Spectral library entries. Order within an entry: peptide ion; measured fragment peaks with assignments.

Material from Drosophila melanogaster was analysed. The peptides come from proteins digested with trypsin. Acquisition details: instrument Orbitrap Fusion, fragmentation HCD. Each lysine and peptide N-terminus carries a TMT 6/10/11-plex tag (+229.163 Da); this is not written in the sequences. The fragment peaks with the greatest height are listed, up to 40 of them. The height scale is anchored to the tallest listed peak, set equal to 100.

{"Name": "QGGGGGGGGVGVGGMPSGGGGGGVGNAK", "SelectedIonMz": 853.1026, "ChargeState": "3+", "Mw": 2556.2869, "msms": [[157.097, 12, "int(GV)"], [214.119, 9, "int(GGV)"], [230.170, 35, "whole tag"], [339.166, 9], [350.682, 11], [358.229, 11, "b1"], [376.276, 34, "y1"], [379.193, 16], [407.704, 22], [410.203, 10], [447.313, 25, "y2"], [457.238, 15], [485.749, 17], [561.356, 16, "y3"], [598.294, 9], [618.377, 75, "y4"], [622.333, 27, "y13²⁺"], [643.336, 10, "b6"], [700.358, 11, "b7"], [717.446, 13, "y5"], [757.379, 17, "b8"], [774.467, 14, "y6"], [814.401, 100, "b9"], [831.489, 16, "y7"], [885.474, 25, "a10"], [888.510, 14, "y8"], [913.469, 48, "b10"], [945.532, 14, "y9"], [970.490, 76, "b11"], [1002.553, 13, "y10"], [1041.564, 13, "a12"], [1059.574, 22, "y11"], [1069.559, 17, "b12"], [1126.580, 15, "b13"], [1146.606, 17, "y12"], [1183.602, 41, "b14"], [1225.635, 10], [1243.659, 65, "y13"], [1286.647, 18, "a15"], [1314.641, 19, "b15"]]}
Reliability: 99%

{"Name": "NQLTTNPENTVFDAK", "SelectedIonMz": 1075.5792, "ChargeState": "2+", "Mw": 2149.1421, "msms": [[176.160, 5], [188.160, 7], [227.103, 5, "int(PE)"], [230.170, 75, "whole tag"], [316.218, 8, "a1"], [341.145, 8, "int(NPE)"], [344.213, 37, "b1"], [361.239, 10], [376.275, 36, "y1"], [424.182, 6], [442.193, 5, "int(TNPE)"], [444.277, 20, "a2"], [447.312, 100, "y2"], [472.271, 67, "b2"], [557.361, 18, "a3"], [562.340, 21, "y3"], [585.356, 46, "b3"], [642.377, 8], [658.408, 7, "a4"], [668.392, 6, "b4-H2O"], [686.403, 33, "b4"], [709.408, 36, "y4"], [743.426, 6], [759.455, 7, "a5"], [769.441, 10, "b5-H2O"], [787.451, 21, "b5"], [808.477, 10, "y5"], [857.471, 7], [873.499, 11, "a6"], [883.483, 7, "b6-H2O"], [884.475, 7, "b6-NH3"], [901.494, 52, "b6"], [909.524, 10, "y6"], [1023.567, 11, "y7"], [1067.068, 5, "prec-NH3²⁺"], [1067.568, 9, "prec-NH3²⁺+i"], [1127.589, 6, "b8"], [1249.662, 26, "y9"], [1363.704, 5, "y10"], [1566.804, 4]]}
Reliability: 99%